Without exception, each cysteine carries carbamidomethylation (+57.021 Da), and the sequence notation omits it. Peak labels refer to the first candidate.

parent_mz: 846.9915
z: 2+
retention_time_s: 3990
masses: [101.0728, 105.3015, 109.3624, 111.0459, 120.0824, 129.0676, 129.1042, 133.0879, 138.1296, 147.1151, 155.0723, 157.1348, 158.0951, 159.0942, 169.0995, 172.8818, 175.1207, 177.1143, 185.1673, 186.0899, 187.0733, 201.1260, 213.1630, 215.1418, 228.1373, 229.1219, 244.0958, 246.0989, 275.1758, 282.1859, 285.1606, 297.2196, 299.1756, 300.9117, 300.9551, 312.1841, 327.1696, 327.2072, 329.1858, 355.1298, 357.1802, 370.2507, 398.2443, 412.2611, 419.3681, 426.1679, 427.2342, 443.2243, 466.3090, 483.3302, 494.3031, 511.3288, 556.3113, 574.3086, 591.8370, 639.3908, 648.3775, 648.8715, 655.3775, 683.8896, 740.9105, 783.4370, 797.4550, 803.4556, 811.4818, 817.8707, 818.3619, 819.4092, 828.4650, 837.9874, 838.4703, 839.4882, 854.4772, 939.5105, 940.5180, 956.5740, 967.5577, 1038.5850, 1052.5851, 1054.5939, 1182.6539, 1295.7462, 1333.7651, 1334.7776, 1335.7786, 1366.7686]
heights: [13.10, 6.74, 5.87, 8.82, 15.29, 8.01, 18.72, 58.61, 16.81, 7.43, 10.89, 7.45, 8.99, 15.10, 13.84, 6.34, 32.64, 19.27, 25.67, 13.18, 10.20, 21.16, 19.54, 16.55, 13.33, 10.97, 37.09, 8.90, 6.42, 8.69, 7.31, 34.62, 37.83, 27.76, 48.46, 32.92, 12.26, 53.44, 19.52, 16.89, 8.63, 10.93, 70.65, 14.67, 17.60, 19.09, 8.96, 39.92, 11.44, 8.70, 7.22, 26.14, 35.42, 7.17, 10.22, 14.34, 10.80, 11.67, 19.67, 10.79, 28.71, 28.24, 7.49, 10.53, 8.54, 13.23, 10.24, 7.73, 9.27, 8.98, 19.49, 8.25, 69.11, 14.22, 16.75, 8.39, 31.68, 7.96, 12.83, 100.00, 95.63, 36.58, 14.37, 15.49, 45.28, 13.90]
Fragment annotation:
- y1, 175.12
- y2, 312.18
- y3, 443.22
- y4, 556.31
- y5, 655.38
- y6, 783.44
- y7, 854.48
- y8, 967.56
- y9, 1054.59
- y10, 1182.65
- y10++, 591.84
- y11, 1295.75
- y11++, 648.38
- y12, 1366.77
- y12++, 683.89
- y13++, 740.91
- y14++, 797.46
- b2, 213.16
- b3, 327.21
- b4, 398.24
- b5, 511.33
- b6, 639.39
- y1-NH3, 158.10
- b5-NH3, 494.30
- a2, 185.17
- a4, 370.25
- precursor-H2O++, 837.99
- precursor-NH3++, 838.47
- int NA, 186.09
- int SL, 201.13
- int LN, 228.14
- int LNA, 299.18
- int LQS, 329.19
- int LNAL, 412.26
- int NALQ, 427.23
- Imm-Q, 101.07
Peptide call: VLNALQSLAQVLMHR (prob. 99%)
Modifications: none
Formula: C74H129N23O20S
Monoisotopic mass: 1691.9505 Da
Matched intensity: 57%
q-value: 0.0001
Protein's organism: Carnobacterium maltaromaticum
Measured neutral mass: 1691.968 Da
Order not shown by the fragments: none

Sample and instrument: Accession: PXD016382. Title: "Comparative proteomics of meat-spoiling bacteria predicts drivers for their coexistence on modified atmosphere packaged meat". Sample conditions: material: bacterial cells; medium: meat simulation medium; time: exponential growth phase. The proteins had been digested by trypsin. Acquisition: HCD on Q Exactive HF-X.